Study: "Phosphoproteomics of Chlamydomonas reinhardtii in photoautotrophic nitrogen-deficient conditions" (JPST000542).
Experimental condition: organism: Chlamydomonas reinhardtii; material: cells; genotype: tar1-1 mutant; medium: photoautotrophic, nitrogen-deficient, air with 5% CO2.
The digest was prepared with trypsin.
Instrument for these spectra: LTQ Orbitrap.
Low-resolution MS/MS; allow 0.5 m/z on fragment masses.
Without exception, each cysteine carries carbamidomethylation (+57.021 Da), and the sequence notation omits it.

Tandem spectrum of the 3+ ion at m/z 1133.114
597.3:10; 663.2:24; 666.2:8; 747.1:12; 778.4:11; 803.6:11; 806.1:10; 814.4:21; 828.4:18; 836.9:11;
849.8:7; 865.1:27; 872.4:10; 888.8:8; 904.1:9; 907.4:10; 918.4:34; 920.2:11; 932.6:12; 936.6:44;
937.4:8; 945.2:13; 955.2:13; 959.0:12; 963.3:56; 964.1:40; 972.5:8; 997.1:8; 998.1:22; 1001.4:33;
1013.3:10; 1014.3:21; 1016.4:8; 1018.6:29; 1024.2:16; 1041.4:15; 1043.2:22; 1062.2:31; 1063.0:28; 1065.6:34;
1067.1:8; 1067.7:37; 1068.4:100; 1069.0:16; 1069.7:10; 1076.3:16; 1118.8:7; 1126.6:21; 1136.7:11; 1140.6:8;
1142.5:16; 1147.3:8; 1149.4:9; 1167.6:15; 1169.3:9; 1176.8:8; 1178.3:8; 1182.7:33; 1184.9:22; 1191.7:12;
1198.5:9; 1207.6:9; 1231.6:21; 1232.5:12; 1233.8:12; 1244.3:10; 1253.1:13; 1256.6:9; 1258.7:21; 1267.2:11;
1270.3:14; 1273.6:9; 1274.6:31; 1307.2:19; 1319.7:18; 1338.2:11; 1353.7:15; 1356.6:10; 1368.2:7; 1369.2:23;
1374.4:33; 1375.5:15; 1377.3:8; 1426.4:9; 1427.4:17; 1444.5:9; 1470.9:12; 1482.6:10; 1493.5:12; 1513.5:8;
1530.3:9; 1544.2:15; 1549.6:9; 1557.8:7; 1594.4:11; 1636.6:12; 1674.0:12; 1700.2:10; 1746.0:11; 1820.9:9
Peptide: LVSLDQEM[Oxidation]ADRPDDAAS[Phospho]LS[Phospho]AAEASDDDEER
Confidence: 70%
Other possibilities: LVSLDQEM[Oxidation]ADRPDDAASLS[Phospho]AAEAS[Phospho]DDDEER (15%); LVSLDQEM[Oxidation]ADRPDDAAS[Phospho]LSAAEAS[Phospho]DDDEER (10%)
These differ only in where the modification sits.
Assignments (first sequence):
663.2 → y5
778.4 → y6
814.4 → y15-H3PO4²⁺
836.9 → b15²⁺
849.8 → y16-H3PO4²⁺
865.1 → y7
872.4 → b16²⁺
936.6 → y8
963.3 → b18-H3PO4²⁺ or y26-H3PO4³⁺
1062.2 → y19²⁺
1065.6 → y9
1140.6 → y20²⁺
1182.7 → b22-H3PO4²⁺
1207.6 → y11
1231.6 → b22²⁺
1233.8 → y22²⁺
1256.6 → b11-H2O
1267.2 → b23²⁺
1274.6 → b11
1307.2 → y23²⁺
1368.2 → b25²⁺
1374.4 → y12
1375.5 → y12 isotope
1544.2 → y28-H3PO4²⁺
1549.6 → y27²⁺